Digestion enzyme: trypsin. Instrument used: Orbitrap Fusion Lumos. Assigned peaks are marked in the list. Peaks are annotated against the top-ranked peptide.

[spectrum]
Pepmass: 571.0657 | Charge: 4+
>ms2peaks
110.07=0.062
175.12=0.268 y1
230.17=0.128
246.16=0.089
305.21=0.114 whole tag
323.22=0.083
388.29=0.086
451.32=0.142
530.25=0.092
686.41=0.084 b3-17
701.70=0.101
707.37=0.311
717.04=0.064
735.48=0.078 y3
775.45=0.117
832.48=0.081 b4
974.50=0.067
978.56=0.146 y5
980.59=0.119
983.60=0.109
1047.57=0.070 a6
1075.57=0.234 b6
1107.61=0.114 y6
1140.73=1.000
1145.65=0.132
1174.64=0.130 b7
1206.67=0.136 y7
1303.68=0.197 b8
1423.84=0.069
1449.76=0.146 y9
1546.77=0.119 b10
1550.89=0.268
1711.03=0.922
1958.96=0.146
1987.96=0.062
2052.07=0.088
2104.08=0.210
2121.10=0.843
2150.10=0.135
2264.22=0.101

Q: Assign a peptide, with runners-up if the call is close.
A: [TMTpro]-RELENEVENEQK[TMTpro]R, probability 0.99